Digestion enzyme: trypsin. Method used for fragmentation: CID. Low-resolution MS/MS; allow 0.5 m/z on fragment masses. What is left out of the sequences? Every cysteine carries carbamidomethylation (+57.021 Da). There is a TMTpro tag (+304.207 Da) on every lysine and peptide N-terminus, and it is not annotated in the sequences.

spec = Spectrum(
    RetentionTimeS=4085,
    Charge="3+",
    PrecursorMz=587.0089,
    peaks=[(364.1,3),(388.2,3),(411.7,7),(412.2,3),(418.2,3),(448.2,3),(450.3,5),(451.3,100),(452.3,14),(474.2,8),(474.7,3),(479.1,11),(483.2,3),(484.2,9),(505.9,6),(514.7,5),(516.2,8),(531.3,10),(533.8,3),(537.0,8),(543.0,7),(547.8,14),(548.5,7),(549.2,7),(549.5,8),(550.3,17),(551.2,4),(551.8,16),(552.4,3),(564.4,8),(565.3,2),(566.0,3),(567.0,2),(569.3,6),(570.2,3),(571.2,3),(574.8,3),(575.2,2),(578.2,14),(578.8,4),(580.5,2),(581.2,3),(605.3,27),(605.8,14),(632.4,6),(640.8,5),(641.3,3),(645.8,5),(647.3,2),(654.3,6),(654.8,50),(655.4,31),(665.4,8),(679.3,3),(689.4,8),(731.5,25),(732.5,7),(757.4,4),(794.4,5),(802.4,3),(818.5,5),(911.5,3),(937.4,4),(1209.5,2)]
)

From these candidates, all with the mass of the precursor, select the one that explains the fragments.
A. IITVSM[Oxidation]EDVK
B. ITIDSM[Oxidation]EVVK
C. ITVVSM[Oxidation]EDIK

A, peptide IITVSM[Oxidation]EDVK.

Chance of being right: 99%
Assigned peaks: 451.3: y1; 550.3: y2; 665.4: y3; 794.4: y4; 514.7: y6++; 564.4: y7++; 418.2: b1; 531.3: b2; 632.4: b3; 731.5: b4; 818.5: b5; 483.2: b6++; 547.8: b7++; 605.3: b8++; 654.8: b9++; 474.2: b6-H2O++; 452.3: y1 M+1; 551.2: y2 M+1; 732.5: b4 M+1